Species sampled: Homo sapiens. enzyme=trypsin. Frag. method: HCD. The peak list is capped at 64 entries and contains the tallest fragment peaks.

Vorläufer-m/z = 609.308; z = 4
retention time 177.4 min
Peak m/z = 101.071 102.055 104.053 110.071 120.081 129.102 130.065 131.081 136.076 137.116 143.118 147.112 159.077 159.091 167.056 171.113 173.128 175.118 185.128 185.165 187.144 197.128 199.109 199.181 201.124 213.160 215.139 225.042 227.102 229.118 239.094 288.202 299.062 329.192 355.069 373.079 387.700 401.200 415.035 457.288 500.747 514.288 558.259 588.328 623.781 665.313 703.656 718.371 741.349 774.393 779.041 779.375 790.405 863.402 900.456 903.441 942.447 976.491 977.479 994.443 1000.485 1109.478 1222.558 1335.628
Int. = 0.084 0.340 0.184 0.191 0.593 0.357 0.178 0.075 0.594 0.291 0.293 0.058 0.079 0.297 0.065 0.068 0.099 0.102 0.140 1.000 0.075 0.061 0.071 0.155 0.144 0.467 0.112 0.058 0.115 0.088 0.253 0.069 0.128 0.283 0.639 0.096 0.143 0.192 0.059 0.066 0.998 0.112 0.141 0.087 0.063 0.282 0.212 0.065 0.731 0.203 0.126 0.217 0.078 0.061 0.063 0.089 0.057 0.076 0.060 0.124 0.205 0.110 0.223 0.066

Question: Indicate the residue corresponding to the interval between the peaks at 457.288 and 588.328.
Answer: A gap of 131.040 fits methionine (M), residue mass 131.040.

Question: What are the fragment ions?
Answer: 185.165 is a2 | 500.747 is y9²⁺ | 741.349 is y18³⁺ | 136.076 is imm. Y | 213.160 is b2 | 102.055 is imm. E | 159.091 is imm. W | 329.192 is y3 | 665.313 is y16³⁺ | 779.375 is y19³⁺ M+1 | 703.656 is y17³⁺ | 1000.485 is y9 | 774.393 is y7 | 104.053 is imm. M | 201.124 is int(ID-CO) | 387.700 is y7²⁺ | 558.259 is y10²⁺ | 779.041 is y19³⁺ | 227.102 is int(PE) | 175.118 is y1 | 903.441 is y8 | 229.118 is int(ID) | 588.328 is y5 | 199.109 is int(PE-CO) | 457.288 is y4 | 623.781 is y11²⁺

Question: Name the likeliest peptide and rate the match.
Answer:
  VLIDIREYWMDPEGEMKPGR, probability 99%

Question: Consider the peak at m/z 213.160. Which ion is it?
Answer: m/z 213.160 is due to b2, that is, the first 2 residues (VL), charge 1+.

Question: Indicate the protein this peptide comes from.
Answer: Activated RNA polymerase II transcriptional coactivator p15 (SUB1, P53999), residues 81 to 100.

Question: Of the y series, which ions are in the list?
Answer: y1, y3, y4, y5, y7, y8, y9, y10, y11, y16, y17, y18 and y19.